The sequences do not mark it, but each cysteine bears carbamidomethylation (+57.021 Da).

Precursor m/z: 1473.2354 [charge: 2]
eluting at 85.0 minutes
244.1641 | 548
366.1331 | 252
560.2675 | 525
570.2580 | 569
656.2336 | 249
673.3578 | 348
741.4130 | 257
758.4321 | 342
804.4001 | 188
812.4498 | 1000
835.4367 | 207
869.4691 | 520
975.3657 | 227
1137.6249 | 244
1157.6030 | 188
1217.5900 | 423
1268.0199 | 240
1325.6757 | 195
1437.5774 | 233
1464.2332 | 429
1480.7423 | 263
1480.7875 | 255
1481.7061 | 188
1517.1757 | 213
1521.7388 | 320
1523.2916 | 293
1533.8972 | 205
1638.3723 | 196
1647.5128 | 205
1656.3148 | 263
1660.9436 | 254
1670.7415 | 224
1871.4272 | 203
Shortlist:
* GIDLIQTAGPDLMVDDIQFVMLGSGDPK (probable)
Mass error: +0.0 ppm
Bonds covered: 10 of 27
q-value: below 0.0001
Precursor neutral mass: 2944.456 Da
Peak assignments: 244.16 [y2], 560.27 [y6], 673.36 [y7], 741.41 [b7], 804.40 [y8], 812.45 [b8], 869.47 [b9], 1217.59 [y23 2+], 1325.68 [b13], 1464.23 [p-H2O 2+], 1521.74 [y14]

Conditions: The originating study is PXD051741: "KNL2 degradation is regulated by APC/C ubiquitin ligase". The sample was sourced from Arabidopsis thaliana. Conditions of this sample: extract: IgG bead affinity purification, in-gel tryptic digest. Proteins were digested with trypsin. Tandem mass spectra were obtained on maXis.